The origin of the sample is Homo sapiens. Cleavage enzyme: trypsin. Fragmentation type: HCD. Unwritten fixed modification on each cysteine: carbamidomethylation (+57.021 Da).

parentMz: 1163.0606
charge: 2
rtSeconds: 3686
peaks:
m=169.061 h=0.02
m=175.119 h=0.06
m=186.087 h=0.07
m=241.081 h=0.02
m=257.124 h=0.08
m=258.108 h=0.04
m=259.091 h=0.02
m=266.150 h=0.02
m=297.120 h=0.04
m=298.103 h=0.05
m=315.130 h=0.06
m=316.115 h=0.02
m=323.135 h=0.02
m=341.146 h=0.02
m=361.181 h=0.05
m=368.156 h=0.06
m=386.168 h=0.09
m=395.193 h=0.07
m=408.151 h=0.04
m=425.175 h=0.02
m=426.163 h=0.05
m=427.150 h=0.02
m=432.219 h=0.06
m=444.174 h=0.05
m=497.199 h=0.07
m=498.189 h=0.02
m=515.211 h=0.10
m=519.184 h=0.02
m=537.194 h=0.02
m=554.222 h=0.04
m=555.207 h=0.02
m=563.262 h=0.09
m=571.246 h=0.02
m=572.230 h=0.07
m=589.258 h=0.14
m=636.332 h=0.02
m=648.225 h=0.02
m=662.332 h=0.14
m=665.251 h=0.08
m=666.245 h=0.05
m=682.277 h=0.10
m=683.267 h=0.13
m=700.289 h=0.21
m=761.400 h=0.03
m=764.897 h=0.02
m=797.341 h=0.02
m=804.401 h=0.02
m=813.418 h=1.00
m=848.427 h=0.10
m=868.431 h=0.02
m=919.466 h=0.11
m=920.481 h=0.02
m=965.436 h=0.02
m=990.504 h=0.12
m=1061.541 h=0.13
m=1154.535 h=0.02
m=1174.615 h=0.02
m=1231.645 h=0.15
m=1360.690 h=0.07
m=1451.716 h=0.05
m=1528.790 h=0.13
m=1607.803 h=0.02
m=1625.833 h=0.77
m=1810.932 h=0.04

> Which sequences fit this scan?
1. AGQEEGQPPAEGLAAASVVMAADR: very strong, 99%

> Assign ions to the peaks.
175.119 -> y1+ | 361.181 -> y3+ | 432.219 -> y4+ | 563.262 -> y5+ | 662.332 -> y6+ | 761.400 -> y7+ | 848.427 -> y8+ | 919.466 -> y9+ | 990.504 -> y10+ | 1061.541 -> y11+ | 1174.615 -> y12+ | 1231.645 -> y13+ | 1360.690 -> y14+ | 1528.790 -> y16+ | 764.897 -> y16++ | 1625.833 -> y17+ | 813.418 -> y17++ | 1810.932 -> y19+ | 257.124 -> b3+ | 386.168 -> b4+ | 515.211 -> b5+ | 572.230 -> b6+ | 700.289 -> b7+ | 797.341 -> b8+ | 965.436 -> b10+ | 1607.803 -> y17-H2O+ | 868.431 -> y18-H2O++ | 368.156 -> b4-H2O+ | 497.199 -> b5-H2O+ | 498.189 -> b5-NH3+ | 554.222 -> b6-H2O+ | 555.207 -> b6-NH3+ | 682.277 -> b7-H2O+ | 683.267 -> b7-NH3+ | 1154.535 -> precursor-NH3++ | 186.087 -> internal-GQ | 241.081 -> internal-EE-H2O | 258.108 -> internal-QE | 259.091 -> internal-EE | 266.150 -> internal-PPA | 297.120 -> internal-GQE-H2O | 298.103 -> internal-EEG-H2O | 315.130 -> internal-GQE | 316.115 -> internal-EEG | 395.193 -> internal-PPAE | 444.174 -> internal-GQEE

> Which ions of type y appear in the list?
y1, y3, y4, y5, y6, y7, y8, y9, y10, y11, y12, y13, y14, y16, y17 and y19.

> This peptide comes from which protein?
Testis-specific Y-encoded-like protein 1 (TSPYL1, Q9H0U9), residues 96 to 119.